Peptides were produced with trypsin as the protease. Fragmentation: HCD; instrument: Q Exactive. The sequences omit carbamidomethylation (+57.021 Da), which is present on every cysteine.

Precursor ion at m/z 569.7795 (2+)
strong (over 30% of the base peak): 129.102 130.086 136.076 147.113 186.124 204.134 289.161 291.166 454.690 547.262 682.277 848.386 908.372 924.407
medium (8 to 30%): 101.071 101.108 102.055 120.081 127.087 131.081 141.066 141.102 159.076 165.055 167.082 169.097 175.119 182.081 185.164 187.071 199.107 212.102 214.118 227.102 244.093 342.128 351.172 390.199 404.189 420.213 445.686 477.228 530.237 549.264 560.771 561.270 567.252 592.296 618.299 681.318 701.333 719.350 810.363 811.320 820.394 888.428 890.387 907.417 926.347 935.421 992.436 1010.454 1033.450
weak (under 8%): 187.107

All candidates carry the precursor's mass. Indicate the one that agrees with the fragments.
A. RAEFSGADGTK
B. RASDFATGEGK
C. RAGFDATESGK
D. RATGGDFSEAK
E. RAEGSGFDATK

Which one? C, RAGFDATESGK. Matching the b and y ions to the spectrum gives 4 for A, 5 for B, 11 for C, 3 for D and 2 for E.

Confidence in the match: firm, 99%
Ions assigned: 147.11 = y(1) +K; 204.13 = y(2) +G; 291.17 = y(3) +S; 420.21 = y(4) +E; 592.30 = y(6) +AT; 547.26 = b(5); 618.30 = b(6) +A; 719.35 = b(7) +T; 848.39 = b(8) +E; 935.42 = b(9) +S; 992.44 = b(10) +G; 129.10 = y(1)-H2O; 130.09 = y(1)-NH3; 186.12 = y(2)-H2O; 187.11 = y(2)-NH3; 530.24 = b(5)-NH3; 701.33 = b(7)-H2O; 351.17 = b(7)-H2O²⁺; 820.39 = a(8); 560.77 = parent-H2O²⁺; 561.27 = parent-NH3²⁺; 101.11 = immonium K; 102.06 = immonium E; 120.08 = immonium F
Probably mixed in: NVNEGFSGGEK, 2+, precursor 569.26. Ions: 214.12 = b(2); 390.20 = y(4); 477.23 = y(5); 681.32 = y(7); 810.36 = y(8); 924.41 = y(9)